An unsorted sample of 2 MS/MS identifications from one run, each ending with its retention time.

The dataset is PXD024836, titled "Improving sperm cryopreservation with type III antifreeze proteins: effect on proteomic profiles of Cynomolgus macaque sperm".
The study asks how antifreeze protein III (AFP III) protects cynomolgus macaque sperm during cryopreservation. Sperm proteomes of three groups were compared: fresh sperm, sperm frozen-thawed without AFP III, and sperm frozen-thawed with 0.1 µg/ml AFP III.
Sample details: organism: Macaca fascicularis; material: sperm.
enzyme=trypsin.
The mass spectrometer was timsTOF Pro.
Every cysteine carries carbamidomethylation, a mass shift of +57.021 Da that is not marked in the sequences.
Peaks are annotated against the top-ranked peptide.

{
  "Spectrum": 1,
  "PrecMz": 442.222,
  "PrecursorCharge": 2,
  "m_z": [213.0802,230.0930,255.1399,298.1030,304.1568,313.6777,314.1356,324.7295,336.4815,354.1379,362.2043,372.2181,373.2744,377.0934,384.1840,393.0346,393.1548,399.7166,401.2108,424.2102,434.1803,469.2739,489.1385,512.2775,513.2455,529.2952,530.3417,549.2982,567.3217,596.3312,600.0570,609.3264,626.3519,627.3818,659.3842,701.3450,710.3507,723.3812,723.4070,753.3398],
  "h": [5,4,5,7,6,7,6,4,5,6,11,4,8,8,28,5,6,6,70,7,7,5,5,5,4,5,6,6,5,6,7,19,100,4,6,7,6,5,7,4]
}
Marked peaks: 230.09 a2, 304.16 y2, 313.68 y5++, 362.20 y6++, 384.18 y3-NH3, 401.21 y3, 512.28 y4-NH3, 529.30 y4, 549.30 internal-PPKPE, 609.33 y5-NH3, 626.35 y5, 723.41 y6
Sequence: CPPKPER (confidence 0.95)
Elution time: 14.1 minutes

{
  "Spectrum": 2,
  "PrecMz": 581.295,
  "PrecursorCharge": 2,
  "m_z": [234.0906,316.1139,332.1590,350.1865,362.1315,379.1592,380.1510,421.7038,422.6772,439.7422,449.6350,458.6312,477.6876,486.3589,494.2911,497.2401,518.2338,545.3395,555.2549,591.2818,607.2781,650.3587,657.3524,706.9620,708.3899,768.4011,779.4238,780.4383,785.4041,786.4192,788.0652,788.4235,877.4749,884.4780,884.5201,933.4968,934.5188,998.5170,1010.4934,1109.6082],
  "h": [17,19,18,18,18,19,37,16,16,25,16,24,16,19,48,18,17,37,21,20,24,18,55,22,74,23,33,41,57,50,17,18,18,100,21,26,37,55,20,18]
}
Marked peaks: 379.16 internal-QYS, 494.29 y4, 657.35 y5, 785.40 y6, 884.48 y7, 998.52 y8
Sequence: YNVQYSFIK (confidence 0.99)
Elution time: 48.6 minutes